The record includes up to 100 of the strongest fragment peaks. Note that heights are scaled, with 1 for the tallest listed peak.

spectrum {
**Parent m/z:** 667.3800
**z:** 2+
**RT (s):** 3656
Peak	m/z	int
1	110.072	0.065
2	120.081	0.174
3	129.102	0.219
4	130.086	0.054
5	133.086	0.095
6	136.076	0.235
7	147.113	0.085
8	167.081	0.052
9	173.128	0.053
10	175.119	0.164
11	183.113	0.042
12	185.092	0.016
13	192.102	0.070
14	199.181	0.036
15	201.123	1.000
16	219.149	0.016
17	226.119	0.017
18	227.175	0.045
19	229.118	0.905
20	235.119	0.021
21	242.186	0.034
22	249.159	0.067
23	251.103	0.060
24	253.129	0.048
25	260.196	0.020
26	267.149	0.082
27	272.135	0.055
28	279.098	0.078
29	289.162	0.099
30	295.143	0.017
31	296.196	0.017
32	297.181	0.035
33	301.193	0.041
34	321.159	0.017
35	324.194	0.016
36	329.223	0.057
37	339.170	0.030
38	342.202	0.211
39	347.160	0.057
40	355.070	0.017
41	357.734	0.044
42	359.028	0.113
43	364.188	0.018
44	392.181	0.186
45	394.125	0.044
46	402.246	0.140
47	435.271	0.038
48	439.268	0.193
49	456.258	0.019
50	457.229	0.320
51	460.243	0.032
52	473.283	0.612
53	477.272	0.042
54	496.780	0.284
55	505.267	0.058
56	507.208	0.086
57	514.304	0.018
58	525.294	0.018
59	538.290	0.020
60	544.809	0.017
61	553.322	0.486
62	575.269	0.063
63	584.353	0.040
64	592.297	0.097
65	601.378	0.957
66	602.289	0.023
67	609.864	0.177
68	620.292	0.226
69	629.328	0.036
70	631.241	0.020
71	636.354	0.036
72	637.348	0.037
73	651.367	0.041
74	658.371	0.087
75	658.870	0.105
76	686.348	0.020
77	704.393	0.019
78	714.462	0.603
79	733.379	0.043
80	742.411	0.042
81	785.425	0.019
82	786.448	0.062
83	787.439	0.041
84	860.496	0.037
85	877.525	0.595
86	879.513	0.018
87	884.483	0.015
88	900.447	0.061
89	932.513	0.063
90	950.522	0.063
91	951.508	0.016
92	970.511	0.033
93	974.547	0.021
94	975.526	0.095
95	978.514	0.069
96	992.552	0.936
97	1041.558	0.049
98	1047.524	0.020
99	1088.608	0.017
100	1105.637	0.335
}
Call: DLLDYIKALNR, confident
Chemical formula: C60H100N16O18
Theoretical neutral mass: 1332.7402 Da
Error: +4.0 ppm
Share of listed intensity explained: 79%
Bonds covered: 10 of 10
From protein: Hypoxanthine-guanine phosphoribosyltransferase (HPRT1, P00492)
Protein positions: 77-87
Residues the ladder does not order: none
Matched peaks: 201.123 (a2), 601.378 (y5), 992.552 (y8), 229.118 (b2), 473.283 (y4), 714.462 (y6), 877.525 (y7), 553.322 (y9^2), 1105.637 (y9), 457.229 (b4), 496.780 (y8^2), 136.076 (immonium Y), 620.292 (b5), 342.202 (b3), 439.268 (y7^2), 392.181 (internal LDY), 609.864 (y10^2), 175.119 (y1), 402.246 (y3), 658.870 (p-17^2), 289.162 (y2), 592.297 (a5), 975.526 (y8-17), 658.371 (p-18^2), 279.098 (internal DY), 932.513 (b8), 251.103 (internal DY-28), 505.267 (internal LLDY), 272.135 (y2-17), 227.175 (internal LL), 357.734 (y6^2), 733.379 (b6), 301.193 (y5^2), 584.353 (y5-17), 860.496 (y7-17), 199.181 (internal LL-28), 242.186 (internal IK), 602.289 (b5-18), 974.547 (y8-18), 456.258 (y4-17), 544.809 (y9-17^2), 1088.608 (y9-17), 324.194 (b3-18)

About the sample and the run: Species: Homo sapiens. Frag. method: HCD.